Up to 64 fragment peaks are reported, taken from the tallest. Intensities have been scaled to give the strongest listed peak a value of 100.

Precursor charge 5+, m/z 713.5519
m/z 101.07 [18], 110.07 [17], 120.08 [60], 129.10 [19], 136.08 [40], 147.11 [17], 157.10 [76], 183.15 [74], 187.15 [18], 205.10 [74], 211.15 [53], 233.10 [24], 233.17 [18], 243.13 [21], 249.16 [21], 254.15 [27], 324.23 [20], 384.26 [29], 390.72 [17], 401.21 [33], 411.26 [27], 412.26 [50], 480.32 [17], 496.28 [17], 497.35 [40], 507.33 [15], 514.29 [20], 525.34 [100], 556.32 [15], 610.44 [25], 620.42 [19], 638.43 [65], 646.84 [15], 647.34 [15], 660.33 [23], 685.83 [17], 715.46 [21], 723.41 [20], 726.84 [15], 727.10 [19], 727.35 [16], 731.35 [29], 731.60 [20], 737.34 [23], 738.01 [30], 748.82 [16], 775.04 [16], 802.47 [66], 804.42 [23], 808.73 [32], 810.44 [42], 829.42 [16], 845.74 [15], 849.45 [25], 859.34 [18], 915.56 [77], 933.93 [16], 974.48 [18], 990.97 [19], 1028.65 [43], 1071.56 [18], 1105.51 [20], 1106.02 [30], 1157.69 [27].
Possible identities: {"TMPILSPGNTQTLTELELKWQHWHEEC[Carbamidomethyl]ER": "90%"}
Elemental formula: C156H239N43O49S2
Calculated monoisotopic mass: 3562.6973 Da
Precursor mass error: +7.2 ppm
Bonds covered: 9 of 28
Source protein: Nuclear pore complex protein Nup85 (NUP85, Q9BW27)
Species: Homo sapiens
Observed mass: 3562.723 Da
Peak annotations: 859.34 [y6], 748.82 [y10(2+)], 933.93 [y13(2+) +ELK], 1105.51 [y16(2+) +TEL], 737.34 [y16(3+)], 775.04 [y17(3+) +L], 808.73 [y18(3+) +T], 974.48 [y23(3+)], 233.10 [b2 +TM], 556.32 [b5 +PIL], 205.10 [a2], 101.07 [Imm-Q], 110.07 [Imm-H], 1106.02 [y16(2+) 13C]

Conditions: Origin (species): Homo sapiens. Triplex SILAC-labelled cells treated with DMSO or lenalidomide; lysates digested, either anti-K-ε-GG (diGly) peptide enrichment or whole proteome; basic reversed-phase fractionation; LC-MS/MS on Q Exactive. The sample: extract: whole proteome; method: triplex SILAC (light/medium/heavy), basic reversed-phase fractionation, Q Exactive; silac mix: light DMSO, medium lenalidomide 1 uM, heavy lenalidomide 10 uM; fraction: 18. Digestion protease: trypsin. Fragmented by HCD.